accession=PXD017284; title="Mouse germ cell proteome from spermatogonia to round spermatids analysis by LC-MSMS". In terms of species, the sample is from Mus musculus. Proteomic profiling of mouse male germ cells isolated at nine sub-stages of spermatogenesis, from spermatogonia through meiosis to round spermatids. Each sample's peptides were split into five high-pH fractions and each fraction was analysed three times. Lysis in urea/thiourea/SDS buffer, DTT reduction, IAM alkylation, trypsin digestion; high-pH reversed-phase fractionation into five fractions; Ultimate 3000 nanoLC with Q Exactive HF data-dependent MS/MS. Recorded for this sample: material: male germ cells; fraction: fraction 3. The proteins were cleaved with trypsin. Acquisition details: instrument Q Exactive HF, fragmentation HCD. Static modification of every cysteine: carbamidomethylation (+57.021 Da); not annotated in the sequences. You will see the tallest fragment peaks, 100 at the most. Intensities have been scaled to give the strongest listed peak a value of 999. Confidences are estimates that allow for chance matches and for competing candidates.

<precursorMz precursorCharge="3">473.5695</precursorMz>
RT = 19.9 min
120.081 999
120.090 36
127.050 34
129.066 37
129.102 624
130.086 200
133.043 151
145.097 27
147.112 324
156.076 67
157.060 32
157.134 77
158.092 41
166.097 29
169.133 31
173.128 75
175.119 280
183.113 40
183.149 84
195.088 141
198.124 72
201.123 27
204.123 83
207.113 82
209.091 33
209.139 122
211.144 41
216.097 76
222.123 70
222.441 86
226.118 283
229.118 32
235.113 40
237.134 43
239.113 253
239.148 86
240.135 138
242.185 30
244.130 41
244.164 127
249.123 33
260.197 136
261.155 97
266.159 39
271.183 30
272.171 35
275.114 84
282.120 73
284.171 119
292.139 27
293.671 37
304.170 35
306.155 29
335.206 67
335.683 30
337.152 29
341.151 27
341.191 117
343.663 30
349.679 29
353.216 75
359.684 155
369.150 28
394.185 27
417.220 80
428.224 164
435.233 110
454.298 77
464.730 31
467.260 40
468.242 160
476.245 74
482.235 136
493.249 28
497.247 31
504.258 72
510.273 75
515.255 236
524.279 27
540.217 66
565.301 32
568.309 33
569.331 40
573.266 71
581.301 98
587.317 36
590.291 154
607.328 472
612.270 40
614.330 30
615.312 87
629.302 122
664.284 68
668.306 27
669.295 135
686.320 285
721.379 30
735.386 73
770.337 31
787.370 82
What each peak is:
* 147.112 = y1
* 284.171 = y2
* 341.191 = y3
* 428.224 = y4
* 515.255 = y5
* 629.302 = y6
* 686.320 = y7
* 343.663 = y7(2+)
* 787.370 = y8
* 394.185 = y8(2+)
* 129.102 = y1-18
* 130.086 = y1-17
* 266.159 = y2-18
* 497.247 = y5-18
* 612.270 = y6-17
* 668.306 = y7-18
* 669.295 = y7-17
* 770.337 = y8-17
* 573.266 = y11-17(2+)
* 239.148 = b2-18
* 240.135 = b2-17
* 120.081 = b2-18(2+)
* 353.216 = b3-17
* 467.260 = b4-18
* 468.242 = b4-17
* 614.330 = b5-18
* 615.312 = b5-17
* 282.120 = internal SGH
* 369.150 = internal SSGH
Candidate: QKLDFTGNSSGHK (confidence 99%)
Modifications: none | Intensity explained: 45% | Bond coverage: 8 of 12 | Species: Mus musculus | Order not fixed by the main ion series: Q1-F5